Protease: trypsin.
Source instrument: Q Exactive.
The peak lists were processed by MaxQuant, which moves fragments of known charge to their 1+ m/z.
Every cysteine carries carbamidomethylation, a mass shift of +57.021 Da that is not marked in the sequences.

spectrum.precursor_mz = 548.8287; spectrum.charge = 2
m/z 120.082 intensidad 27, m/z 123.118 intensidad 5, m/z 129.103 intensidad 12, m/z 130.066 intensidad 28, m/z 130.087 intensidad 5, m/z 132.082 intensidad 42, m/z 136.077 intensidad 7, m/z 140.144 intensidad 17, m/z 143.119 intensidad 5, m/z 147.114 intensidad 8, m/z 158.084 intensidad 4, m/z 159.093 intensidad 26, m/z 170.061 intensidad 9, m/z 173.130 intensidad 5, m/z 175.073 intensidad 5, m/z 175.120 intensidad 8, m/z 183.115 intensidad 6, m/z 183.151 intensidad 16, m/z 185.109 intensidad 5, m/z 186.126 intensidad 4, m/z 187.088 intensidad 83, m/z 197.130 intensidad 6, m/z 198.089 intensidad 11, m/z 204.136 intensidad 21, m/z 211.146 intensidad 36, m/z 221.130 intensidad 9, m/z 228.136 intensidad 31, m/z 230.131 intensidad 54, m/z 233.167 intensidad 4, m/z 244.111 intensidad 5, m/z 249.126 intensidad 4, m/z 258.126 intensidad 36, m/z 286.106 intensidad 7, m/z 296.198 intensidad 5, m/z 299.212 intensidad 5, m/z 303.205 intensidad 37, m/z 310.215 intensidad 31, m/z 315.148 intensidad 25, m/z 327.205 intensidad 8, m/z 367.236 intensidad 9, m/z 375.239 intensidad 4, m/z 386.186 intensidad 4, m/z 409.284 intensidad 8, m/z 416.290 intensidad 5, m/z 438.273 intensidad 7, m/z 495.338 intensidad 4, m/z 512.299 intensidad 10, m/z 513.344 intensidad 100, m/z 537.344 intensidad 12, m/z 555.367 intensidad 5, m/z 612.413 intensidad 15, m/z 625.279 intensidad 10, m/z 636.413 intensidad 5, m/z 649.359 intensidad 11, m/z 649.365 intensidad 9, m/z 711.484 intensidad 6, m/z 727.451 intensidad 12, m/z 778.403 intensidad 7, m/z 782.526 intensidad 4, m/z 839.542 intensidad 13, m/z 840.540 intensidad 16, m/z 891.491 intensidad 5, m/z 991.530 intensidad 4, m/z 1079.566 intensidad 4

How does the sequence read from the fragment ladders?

Precursor m/z 548.8287, charge 2+, neutral mass 1095.643 Da.

y series (read from the C-terminus; start 19.018, water plus a proton):
y1 147.114: +128.096 = K
y2 204.136: +57.022 = G
y3 303.205: +99.069 = V
y4 416.290: +113.085 = L/I
y5 513.344: +97.054 = P
y6 612.413: +99.069 = V
y7 711.484: +99.071 = V
y8 782.526: +71.042 = A
y9 839.542: +57.016 = G
From the last y ion to the whole peptide (MH+): 257.11 = maybe A + W, or E + Q; order not shown

Reading from the N-terminal end, the b series starts at a proton (1.007):
b2 258.126: +257.119 = maybe A + W, or E + K, or E + Q; order not shown
b3 315.148: +57.022 = G
b4 386.186: +71.038 = A

Result: [257.119 Da]GAVVPLVGK, incomplete where a mass is shown. Each L may be isoleucine.

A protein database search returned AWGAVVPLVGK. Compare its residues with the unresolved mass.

AW accounts for the 257.119 gap (calc. 257.116).
The whole peptide comes to 1095.644 Da, against 1095.643 measured.

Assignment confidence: 99%
Ions assigned:
| m/z | ion |
|---|---|
| 129.103 | y1-H2O |
| 130.087 | y1-NH3 |
| 147.114 | y1 |
| 159.093 | W immonium |
| 186.126 | y2-H2O |
| 204.136 | y2 |
| 228.136 | internal GAV |
| 230.131 | a2 |
| 258.126 | b2 |
| 296.198 | internal VVP |
| 303.205 | y3 |
| 310.215 | internal VPL |
| 315.148 | b3 |
| 327.205 | internal GAVV |
| 367.236 | internal AVVP |
| 386.186 | b4 |
| 409.284 | internal VVPL |
| 416.290 | y4 |
| 513.344 | y5 |
| 612.413 | y6 |
| 711.484 | y7 |
| 782.526 | y8 |
| 839.542 | y9 |